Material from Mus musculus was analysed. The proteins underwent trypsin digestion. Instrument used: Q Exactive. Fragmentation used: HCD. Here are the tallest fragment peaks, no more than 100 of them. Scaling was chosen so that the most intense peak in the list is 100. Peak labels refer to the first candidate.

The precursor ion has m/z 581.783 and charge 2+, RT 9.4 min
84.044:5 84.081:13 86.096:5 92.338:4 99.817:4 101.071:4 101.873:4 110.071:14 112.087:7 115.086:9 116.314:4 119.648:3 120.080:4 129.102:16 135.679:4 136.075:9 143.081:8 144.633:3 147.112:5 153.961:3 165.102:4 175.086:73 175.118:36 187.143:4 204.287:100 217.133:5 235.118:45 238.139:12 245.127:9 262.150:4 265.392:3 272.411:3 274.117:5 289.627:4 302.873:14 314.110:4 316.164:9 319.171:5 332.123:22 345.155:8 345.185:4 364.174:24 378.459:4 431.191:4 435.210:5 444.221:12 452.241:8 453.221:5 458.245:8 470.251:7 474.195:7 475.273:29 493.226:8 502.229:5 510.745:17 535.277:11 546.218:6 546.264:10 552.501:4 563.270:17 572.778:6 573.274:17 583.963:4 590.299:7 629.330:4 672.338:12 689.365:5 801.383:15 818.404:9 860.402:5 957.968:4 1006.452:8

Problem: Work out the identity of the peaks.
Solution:
84.044 → immonium E-H2O
112.087 → immonium R-NH3
115.086 → a(2)
143.081 → b(2)
175.118 → y(1)
345.155 → b(3)
345.185 → y(6)(2+)
431.191 → internal-W(+15.99)EV
458.245 → y(4)-NH3
474.195 → b(4)
475.273 → y(4)
502.229 → y(8)-NH3(2+)
510.745 → y(8)(2+)
546.218 → internal-W(+15.99)EVD
546.264 → y(9)(2+)
572.778 → parent-H2O(2+)
590.299 → y(5)
672.338 → y(6)-NH3
689.365 → y(6)
801.383 → y(7)-NH3
818.404 → y(7)

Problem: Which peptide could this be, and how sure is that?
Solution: AAW(+15.99)EVDSGRR, 0.90